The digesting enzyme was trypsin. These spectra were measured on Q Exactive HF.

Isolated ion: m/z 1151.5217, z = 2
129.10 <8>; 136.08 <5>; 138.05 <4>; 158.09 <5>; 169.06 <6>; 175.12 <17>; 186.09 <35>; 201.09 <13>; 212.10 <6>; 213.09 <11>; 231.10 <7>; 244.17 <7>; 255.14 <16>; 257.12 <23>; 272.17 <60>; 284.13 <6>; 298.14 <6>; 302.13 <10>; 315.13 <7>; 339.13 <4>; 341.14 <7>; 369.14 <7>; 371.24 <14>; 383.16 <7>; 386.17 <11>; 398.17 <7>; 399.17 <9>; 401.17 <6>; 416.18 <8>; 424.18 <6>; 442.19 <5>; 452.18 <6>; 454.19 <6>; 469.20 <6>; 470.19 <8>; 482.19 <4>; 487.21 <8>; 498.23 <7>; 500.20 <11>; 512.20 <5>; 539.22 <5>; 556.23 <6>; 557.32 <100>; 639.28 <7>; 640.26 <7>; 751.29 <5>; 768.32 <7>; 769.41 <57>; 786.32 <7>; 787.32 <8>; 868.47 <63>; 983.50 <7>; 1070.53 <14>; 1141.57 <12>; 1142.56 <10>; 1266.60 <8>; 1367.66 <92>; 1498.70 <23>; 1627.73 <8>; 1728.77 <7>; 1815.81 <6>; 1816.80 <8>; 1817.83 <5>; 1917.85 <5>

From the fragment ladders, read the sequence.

The 2+ precursor at m/z 1151.5217 corresponds to a neutral mass of 2301.029 Da.

The y-ion series, read from the C-terminus, with a start of 19.018 (water plus a proton):
y1 175.12: +156.10 = R
y2 272.17: +97.05 = P
y3 371.24: +99.07 = V
y4 557.32: +186.08 = W
y6 769.41: +212.09 = tentatively D + P, order unknown
y7 868.47: +99.06 = V
y8 983.50: +115.03 = D
y9 1070.53: +87.03 = S
y10 1141.57: +71.04 = A
y12 1367.66: +226.09 = tentatively E + P, order unknown
y13 1498.70: +131.04 = M
y14 1627.73: +129.03 = E
y15 1728.77: +101.04 = T
y16 1815.81: +87.04 = S
Beyond the last y ion, up to the whole peptide (MH+): 486.23 = residues left unassigned

Take a proton (1.007) as the start and read the b series from the N-terminus:
b2 186.09: +185.08 = tentatively A + N, or G + Q, order unknown
b3 257.12: +71.03 = A
b4 386.17: +129.05 = E
b5 487.21: +101.04 = T

That gives <185.08>AETSTEM<226.09>ASDV<212.09>WVPR; these steps do not settle the rest.

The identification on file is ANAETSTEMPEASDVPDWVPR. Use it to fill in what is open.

AN weighs 185.080, for the gap of 185.08.
PE weighs 226.095, for the gap of 226.09.
PD weighs 212.080, for the gap of 212.09.
Its calculated mass is 2301.022 Da, and the precursor gives 2301.029.

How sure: 0.99
Annotated peaks: a2 = 158.09, b2-NH3 = 169.06, y1 = 175.12, b2 = 186.09, internal AE = 201.09, internal PD = 213.09, internal ET = 231.10, y2-NH3 = 255.14, b3 = 257.12, y2 = 272.17, internal AET-H2O = 284.13, internal PEA = 298.14, internal AET = 302.13, internal NAE = 315.13, b4-NH3 = 369.14, y3 = 371.24, b4 = 386.17, internal PDW = 399.17, internal NAET = 416.18, b5-H2O = 469.20, b5-NH3 = 470.19, b5 = 487.21, internal VPDW = 498.23, internal PEASD = 500.20, b6-H2O = 556.23, y4 = 557.32, y6 = 769.41, b8-H2O = 786.32, b8-NH3 = 787.32, y7 = 868.47, y8 = 983.50, y9 = 1070.53, y10 = 1141.57, y12 = 1367.66, y13 = 1498.70, y14 = 1627.73, y15 = 1728.77, y16 = 1815.81, y16 isotope = 1816.80